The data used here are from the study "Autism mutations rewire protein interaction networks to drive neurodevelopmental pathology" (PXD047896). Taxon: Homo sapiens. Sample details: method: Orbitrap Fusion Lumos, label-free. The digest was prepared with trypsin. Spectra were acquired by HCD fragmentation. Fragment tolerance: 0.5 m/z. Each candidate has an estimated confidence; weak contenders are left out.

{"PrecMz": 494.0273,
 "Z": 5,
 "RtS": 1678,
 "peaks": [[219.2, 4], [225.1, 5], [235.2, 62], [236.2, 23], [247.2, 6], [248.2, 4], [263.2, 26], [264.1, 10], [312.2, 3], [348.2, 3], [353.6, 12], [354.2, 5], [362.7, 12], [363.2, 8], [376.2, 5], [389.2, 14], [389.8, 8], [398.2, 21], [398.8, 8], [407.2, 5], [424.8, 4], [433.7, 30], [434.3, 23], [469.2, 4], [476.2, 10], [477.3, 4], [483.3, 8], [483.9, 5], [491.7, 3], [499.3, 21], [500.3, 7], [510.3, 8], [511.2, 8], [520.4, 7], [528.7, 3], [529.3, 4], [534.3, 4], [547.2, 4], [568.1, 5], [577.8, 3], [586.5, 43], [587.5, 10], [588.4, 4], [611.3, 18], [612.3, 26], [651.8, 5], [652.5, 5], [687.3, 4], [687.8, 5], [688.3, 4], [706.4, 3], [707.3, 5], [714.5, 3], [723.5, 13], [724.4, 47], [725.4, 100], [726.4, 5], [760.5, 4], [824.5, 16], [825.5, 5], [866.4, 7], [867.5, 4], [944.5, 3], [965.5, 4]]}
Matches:
  HSGGHFTAAVQAMDCETHSPQVR: almost certain
Modifications: none | Chemical formula: C102H156N34O34S2 | Error: +1.5 ppm | Explained intensity: 38% | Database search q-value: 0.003 | Organism: Homo sapiens | Neutral mass: 2465.100 Da
Ion assignments: 499.3: y4; 586.5: y5; 723.5: y6; 824.5: y7; 651.8: y11^2; 225.1: b2; 476.2: b5; 312.2: b6^2; 724.4: b7; 398.2: b8^2; 866.4: b9; 433.7: b9^2; 965.5: b10; 483.3: b10^2; 362.7: b7^2 or y6^2; 389.2: b12^3 or b8-H2O^2; 477.3: b5 M+1; 500.3: y4 M+1; 587.5: y5 M+1; 825.5: y7 M+1; 867.5: b9 M+1